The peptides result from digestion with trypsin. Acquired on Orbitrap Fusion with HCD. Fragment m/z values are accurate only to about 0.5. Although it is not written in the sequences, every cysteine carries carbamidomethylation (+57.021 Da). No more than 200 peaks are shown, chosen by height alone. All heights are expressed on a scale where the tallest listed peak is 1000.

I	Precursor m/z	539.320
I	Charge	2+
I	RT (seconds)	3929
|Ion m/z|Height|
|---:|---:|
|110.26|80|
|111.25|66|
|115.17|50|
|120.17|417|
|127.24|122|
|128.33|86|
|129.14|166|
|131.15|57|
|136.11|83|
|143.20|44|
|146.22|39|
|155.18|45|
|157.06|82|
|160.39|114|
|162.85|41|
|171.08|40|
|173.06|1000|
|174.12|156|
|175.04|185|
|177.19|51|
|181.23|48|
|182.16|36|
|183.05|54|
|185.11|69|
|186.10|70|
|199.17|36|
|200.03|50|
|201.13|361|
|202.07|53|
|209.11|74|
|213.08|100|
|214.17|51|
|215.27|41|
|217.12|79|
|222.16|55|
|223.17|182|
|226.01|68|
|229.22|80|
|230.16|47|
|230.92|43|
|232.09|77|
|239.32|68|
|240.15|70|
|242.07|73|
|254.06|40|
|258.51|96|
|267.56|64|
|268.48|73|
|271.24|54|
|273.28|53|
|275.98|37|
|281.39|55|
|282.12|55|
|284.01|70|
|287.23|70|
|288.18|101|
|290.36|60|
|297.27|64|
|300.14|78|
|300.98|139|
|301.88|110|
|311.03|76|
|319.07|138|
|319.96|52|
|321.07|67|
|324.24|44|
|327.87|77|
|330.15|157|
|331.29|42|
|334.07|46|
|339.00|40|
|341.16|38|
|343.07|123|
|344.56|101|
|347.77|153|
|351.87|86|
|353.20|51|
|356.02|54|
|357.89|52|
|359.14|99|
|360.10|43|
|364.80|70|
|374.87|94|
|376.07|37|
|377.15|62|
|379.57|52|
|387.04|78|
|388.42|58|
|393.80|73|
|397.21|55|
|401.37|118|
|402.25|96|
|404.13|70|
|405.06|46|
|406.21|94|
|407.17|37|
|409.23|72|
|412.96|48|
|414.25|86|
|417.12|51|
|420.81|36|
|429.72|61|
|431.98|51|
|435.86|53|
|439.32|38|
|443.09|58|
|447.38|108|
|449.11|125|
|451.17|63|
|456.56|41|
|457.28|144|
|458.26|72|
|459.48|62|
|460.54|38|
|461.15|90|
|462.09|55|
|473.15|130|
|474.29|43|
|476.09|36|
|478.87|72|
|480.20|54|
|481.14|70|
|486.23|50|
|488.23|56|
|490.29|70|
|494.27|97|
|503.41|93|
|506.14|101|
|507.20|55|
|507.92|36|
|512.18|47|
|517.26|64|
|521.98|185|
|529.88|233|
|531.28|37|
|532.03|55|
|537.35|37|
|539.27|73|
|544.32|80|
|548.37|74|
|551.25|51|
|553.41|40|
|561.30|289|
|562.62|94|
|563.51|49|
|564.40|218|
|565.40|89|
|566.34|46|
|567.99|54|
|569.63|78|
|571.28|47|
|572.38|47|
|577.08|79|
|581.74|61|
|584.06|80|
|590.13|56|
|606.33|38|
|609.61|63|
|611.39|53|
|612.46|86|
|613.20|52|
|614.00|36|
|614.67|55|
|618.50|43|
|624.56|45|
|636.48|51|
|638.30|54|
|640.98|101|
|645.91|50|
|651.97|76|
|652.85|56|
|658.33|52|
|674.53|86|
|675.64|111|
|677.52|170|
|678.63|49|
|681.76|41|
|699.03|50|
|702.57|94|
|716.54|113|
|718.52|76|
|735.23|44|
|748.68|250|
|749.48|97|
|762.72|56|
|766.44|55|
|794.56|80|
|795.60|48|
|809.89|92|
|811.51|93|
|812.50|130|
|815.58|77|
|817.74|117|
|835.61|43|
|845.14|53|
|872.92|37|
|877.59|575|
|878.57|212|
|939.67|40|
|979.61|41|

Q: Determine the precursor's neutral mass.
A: 1076.625 Da, i.e. (m/z − 1.00728) × 2.

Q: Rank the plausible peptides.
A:
  TVEALYILR, 0.99

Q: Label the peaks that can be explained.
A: y1 = 175.04, y2 = 288.18, y3 = 401.37, y4 = 564.40, y6 = 748.68, y6^2 = 374.87, y7 = 877.59, b2 = 201.13, b3 = 330.15, a2 = 173.06, y5 or b6 = 677.52, Imm-Y = 136.11, y4 13C = 565.40, y6 13C = 749.48, y7 13C = 878.57

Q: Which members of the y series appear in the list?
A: y1, y2, y3, y4, y6 and y7.

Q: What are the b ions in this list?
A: b2 and b3.